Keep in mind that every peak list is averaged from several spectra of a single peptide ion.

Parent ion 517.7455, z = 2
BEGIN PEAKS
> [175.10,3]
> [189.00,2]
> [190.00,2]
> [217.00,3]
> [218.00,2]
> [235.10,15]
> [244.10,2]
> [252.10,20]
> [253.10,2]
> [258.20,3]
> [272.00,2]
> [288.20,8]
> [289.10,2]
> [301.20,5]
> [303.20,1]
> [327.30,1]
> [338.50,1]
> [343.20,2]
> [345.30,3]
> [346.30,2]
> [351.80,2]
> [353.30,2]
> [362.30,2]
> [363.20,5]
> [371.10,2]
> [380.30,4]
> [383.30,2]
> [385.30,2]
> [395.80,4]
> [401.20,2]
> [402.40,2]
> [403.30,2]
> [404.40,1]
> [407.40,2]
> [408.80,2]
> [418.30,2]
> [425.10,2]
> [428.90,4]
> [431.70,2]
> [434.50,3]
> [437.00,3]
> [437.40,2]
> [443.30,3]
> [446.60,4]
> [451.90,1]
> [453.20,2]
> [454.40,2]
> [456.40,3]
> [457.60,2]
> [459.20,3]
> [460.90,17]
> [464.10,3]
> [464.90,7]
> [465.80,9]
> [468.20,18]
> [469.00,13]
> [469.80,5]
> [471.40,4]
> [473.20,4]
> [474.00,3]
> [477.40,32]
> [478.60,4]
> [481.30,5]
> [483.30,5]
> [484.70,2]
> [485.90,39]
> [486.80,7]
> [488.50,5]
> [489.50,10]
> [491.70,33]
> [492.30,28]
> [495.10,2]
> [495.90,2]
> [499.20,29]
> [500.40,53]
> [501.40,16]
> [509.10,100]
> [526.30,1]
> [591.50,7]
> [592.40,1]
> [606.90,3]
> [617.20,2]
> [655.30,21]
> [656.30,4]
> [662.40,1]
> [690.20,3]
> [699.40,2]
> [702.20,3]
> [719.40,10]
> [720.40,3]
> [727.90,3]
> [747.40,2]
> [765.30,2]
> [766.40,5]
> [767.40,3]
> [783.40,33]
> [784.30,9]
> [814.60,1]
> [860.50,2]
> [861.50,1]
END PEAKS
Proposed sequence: NHQYM[+15.9949]GLR, very high
Chemical formula: C43H67N15O13S; Matched intensity: 38%; Taxon: Schizosaccharomyces pombe
Peaks accounted for: y1 = 175.10, b2-NH3 = 235.10, b2 = 252.10, y2 = 288.20, y3 = 345.30, b3-NH3 = 363.20, y7^2 = 460.90, y4 = 492.30, parent-H2O^2 = 509.10, y5 = 655.30, y5+i = 656.30, b5 = 690.20, y6-NH3 = 766.40, y6-NH3+i = 767.40, y6 = 783.40, y6+i = 784.30

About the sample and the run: Organism: Schizosaccharomyces pombe. How were the ions fragmented? By CID. Fragments were measured at unit resolution, so match them within 0.5 m/z.